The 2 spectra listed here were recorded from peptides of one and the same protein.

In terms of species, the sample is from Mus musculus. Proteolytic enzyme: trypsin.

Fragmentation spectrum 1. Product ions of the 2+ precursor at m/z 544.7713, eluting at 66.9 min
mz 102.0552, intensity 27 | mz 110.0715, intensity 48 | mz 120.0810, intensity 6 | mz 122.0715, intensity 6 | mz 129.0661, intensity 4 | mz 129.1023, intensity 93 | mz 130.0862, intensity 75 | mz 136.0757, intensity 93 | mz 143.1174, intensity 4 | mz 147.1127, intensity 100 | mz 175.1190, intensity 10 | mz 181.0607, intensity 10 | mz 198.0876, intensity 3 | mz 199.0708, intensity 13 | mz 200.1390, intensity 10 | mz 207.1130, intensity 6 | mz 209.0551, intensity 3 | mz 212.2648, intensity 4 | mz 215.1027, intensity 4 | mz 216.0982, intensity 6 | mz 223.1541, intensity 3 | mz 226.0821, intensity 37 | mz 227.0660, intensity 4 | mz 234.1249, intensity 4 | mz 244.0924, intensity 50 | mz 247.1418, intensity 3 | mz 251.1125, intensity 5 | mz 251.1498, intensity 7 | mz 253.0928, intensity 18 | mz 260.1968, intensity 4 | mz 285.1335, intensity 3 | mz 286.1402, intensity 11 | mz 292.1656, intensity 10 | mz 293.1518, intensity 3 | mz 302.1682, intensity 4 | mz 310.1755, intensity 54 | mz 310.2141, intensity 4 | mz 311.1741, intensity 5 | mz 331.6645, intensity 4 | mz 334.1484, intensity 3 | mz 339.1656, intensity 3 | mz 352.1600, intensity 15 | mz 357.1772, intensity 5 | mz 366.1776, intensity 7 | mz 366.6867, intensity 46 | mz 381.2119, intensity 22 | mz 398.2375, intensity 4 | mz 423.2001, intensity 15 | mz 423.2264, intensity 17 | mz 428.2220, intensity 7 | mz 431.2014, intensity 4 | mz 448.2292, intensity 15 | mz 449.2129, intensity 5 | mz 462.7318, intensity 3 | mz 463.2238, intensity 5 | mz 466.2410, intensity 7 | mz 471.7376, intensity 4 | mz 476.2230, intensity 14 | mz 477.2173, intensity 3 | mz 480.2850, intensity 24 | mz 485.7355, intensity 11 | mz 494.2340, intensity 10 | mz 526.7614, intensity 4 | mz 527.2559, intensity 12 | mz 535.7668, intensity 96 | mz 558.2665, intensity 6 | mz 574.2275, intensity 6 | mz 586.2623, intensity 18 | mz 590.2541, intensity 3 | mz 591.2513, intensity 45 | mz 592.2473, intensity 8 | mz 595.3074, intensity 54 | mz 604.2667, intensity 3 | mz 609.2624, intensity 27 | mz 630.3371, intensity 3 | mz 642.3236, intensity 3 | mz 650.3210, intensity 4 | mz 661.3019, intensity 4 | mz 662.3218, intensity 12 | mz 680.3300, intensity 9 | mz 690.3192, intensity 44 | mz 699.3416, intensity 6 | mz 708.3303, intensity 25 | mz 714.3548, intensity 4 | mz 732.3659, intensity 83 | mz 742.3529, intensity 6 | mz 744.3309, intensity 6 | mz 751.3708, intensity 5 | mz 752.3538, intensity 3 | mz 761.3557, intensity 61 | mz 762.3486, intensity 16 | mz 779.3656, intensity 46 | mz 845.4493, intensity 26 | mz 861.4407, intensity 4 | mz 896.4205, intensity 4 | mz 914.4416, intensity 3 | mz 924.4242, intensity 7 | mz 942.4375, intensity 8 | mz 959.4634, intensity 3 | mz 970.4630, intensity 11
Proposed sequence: ENLHDVAYK
Estimated confidence: 0.99
Fragment matches:
ion	m/z
y1	147.11
parent-H2O(2+)	535.77
immonium Y	136.08
y1-H2O	129.10
y6	732.37
y1-NH3	130.09
b7-H2O	761.36
y2	310.18
y5	595.31
b2	244.09
immonium H	110.07
y6(2+)	366.69
b7	779.37
b5-H2O	591.25
b6-H2O	690.32
b2-H2O	226.08
b5	609.26
a1	102.06
y7	845.45
b6	708.33
y4	480.29
y3	381.21
int(HD)	253.09
y7(2+)	423.23
int(HDVA)	423.20
int(HDV)	352.16
b4-H2O	476.22
int(DVA)	286.14
y2-H2O	292.17
b4	494.23
a6	680.33
b8	942.44
b8-H2O	924.42
int(LHD)	366.18
int(LH)	251.15
a4	466.24
a2	216.10
b3	357.18
a7	751.37
y6-H2O	714.35
int(DV)	215.10
y8-NH3(2+)	471.74
b2-NH3	227.07
int(LH-CO)	223.15
b3-H2O	339.17
y2-NH3	293.15

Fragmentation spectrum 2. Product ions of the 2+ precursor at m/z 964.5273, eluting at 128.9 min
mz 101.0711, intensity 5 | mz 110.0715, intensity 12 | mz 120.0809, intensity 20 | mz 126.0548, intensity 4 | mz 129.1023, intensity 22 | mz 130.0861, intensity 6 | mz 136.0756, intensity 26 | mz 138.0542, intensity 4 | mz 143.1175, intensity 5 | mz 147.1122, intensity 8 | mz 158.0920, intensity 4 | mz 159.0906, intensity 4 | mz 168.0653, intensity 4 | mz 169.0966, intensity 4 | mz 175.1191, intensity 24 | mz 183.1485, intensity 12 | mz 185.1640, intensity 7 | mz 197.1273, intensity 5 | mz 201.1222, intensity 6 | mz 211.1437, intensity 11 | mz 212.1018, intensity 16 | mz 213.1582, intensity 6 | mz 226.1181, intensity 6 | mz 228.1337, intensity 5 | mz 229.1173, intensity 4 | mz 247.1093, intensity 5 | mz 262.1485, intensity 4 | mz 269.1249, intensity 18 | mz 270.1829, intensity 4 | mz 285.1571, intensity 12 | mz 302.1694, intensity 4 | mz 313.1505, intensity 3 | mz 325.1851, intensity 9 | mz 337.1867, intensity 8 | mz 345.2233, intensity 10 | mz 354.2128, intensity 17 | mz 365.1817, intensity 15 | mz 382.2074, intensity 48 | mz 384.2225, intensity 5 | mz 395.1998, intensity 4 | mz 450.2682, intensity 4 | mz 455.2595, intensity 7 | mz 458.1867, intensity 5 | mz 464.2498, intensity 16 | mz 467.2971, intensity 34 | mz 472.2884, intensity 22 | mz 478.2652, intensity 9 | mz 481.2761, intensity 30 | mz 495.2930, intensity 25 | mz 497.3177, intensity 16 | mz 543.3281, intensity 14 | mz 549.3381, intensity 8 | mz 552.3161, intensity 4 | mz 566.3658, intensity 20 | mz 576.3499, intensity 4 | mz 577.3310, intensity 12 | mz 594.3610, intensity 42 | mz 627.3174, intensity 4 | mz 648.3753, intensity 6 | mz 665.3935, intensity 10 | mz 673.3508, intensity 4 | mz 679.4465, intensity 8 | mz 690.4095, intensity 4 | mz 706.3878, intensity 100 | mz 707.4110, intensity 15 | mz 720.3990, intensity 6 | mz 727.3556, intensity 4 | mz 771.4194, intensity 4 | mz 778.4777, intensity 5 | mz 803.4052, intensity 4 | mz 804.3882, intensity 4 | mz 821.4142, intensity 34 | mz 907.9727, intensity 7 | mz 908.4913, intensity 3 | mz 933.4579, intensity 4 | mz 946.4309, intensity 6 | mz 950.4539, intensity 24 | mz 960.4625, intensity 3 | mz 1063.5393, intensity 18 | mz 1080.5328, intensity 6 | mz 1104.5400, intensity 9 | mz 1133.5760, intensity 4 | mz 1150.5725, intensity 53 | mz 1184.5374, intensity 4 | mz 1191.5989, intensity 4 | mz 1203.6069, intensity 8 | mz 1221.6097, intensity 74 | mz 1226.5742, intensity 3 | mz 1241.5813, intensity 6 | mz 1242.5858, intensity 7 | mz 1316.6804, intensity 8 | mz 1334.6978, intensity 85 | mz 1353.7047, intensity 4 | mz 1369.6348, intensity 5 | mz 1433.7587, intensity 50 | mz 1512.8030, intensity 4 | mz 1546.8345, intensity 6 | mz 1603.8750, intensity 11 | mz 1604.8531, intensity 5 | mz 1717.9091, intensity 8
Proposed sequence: LPNGLVIASLEN(+0.98)YAPLSR
Estimated confidence: 0.99
Fragment matches:
ion	m/z
y6	706.39
y12	1334.70
y11	1221.61
y10	1150.57
y13	1433.76
b4	382.21
b6	594.36
a5	467.30
y7	821.41
int(PNGLV)	481.28
immonium Y	136.08
b5	495.29
y1	175.12
y8	950.45
y4	472.29
a6	566.37
y9	1063.54
int(PNG)	269.12
a4	354.21
int(PN)	212.10
b4-NH3	365.18
y5	543.33
a2	183.15
b6-NH3	577.33
int(NGL)	285.16
b2	211.14
y15	1603.88
b3	325.19
b5-NH3	478.27
y16	1717.91
y12-H2O	1316.68
y11-H2O	1203.61
y4-NH3	455.26
y17(2+)	907.97
int(LV-CO)	185.16
y14	1546.83
int(LV)	213.16
int(SL)	201.12
b8	778.48
int(NGLV)	384.22
y1-NH3	158.09
int(AP)	169.10
int(GLV)	270.18
y2	262.15
b7-NH3	690.41
y7-NH3	804.39
b6-H2O	576.35
y7-H2O	803.41

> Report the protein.
Cytochrome b-c1 complex subunit 2, mitochondrial (Uqcrc2, Q9DB77).

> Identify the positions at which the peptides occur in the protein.
LPNGLVIASLENYAPLSR (43-60), ENLHDVAYK (175-183).

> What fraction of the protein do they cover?
Out of 453 residues, 27; that is 6%.